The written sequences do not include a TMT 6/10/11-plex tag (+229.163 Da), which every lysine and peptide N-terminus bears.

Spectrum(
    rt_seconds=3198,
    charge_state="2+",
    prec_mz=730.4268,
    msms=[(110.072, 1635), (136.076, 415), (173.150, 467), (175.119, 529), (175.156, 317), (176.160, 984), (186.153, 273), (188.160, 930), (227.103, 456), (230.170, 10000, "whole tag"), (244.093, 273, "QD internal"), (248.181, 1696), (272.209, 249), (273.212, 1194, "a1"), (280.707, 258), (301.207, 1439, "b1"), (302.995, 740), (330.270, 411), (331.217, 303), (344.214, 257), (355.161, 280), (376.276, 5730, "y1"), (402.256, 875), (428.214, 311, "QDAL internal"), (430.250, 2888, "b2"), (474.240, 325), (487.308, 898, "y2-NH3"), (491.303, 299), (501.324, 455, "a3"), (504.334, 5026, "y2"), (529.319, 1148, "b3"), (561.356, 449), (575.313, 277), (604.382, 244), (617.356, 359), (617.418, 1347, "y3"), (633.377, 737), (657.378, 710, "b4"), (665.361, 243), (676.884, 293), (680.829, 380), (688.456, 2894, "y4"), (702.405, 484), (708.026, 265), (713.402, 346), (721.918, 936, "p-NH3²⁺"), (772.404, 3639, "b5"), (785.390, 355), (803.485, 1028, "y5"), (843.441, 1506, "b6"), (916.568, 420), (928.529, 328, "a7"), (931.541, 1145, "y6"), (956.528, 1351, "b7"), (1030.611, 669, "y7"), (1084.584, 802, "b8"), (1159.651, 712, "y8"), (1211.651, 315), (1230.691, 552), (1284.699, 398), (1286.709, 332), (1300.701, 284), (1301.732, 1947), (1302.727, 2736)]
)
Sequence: AEVQDALQK (0.99)
Modified residues: only the fixed ones
Formula: C58[13C]8H112N14[15N]2O20
Monoisotopic mass: 1458.8448 Da
Precursor error: -3.9 ppm
Matched intensity: 67%
Bond coverage: 8 of 8
Protein: C4a anaphylatoxin (LOC100059239, A0A9L0R7H5)
Position in protein: 317-325
Organism: Equus caballus
Order not shown by the fragments: none

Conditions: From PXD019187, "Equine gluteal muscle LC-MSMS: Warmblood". The sample comes from Equus caballus. The sample: strain: Warmblood; material: gluteus medius muscle; mixed groups: myofibrillar myopathy and control horses in one TMT10 set; extract: RIPA buffer protein extract, tryptic peptides. The digesting enzyme was trypsin. The instrument used was Q Exactive HF.